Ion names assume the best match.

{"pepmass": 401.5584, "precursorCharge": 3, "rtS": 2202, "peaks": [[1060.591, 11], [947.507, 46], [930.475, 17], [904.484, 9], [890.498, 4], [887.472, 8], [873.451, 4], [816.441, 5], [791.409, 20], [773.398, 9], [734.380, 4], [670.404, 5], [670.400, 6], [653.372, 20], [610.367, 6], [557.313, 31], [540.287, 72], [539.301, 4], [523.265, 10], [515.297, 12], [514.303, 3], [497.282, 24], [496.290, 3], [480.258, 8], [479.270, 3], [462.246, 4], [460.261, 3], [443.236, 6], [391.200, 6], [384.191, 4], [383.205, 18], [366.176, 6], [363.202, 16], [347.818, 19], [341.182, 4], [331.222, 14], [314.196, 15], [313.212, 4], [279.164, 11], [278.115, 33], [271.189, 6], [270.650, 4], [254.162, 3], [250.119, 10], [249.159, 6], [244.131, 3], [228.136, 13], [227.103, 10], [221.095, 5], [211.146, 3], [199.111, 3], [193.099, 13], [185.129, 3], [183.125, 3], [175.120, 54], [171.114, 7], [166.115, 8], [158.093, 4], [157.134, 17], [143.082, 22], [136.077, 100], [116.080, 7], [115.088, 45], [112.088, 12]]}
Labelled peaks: 175.120 [y1 +R] | 331.222 [y2 +R] | 166.115 [y2^2] | 460.261 [y3 +E] | 557.313 [y4 +P] | 279.164 [y4^2] | 670.400 [y5 +L] | 890.498 [y7 +GY] | 947.507 [y8 +G] | 1060.591 [y9 +L] | 143.082 [b2 +AA] | 158.093 [y1-NH3] | 313.212 [y2-H2O] | 314.196 [y2-NH3] | 443.236 [y3-NH3] | 539.301 [y4-H2O] | 540.287 [y4-NH3] | 270.650 [y4-NH3^2] | 653.372 [y5-NH3] | 816.441 [y6-NH3] | 873.451 [y7-NH3] | 930.475 [y8-NH3] | 115.088 [a2] | 157.134 [internal AL-CO] | 171.114 [internal LG] | 185.129 [internal AL] | 193.099 [internal GY-CO] | 199.111 [internal PE-CO] | 211.146 [internal LP] | 221.095 [internal GY] | 227.103 [internal PE] | 228.136 [internal LGG] | 278.115 [internal GGY] | 383.205 [internal PER] | 391.200 [internal LGGY] | 496.290 [internal LPER] | 112.088 [R-NH3 immonium] | 136.077 [Y immonium]
Top candidate: AALGGYLPERR
How sure: 0.99
Alternative assignments: -
Elemental formula: C53H87N17O15
Monoisotopic mass: 1201.6568 Da
Precursor mass error: -2.8 ppm
Intensity explained: 75%
Protein match: Pyruvate dehydrogenase E1 component (aceE, Q8NNF6)
Location: 484-494
Protein's organism: Corynebacterium glutamicum
Measured neutral mass: 1201.653 Da
Residues whose order the peaks leave open: G5-Y6

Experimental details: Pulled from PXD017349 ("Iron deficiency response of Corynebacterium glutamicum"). Sample source (organism): Corynebacterium glutamicum ATCC 13032. Experimental condition: strain: ATCC 13032; genotype: wild type; material: cells; medium: glucose minimal medium; time: late exponential phase; treatment: regular iron; dose: 36 µM iron. Proteins were digested with trypsin. These spectra were measured on TripleTOF 6600.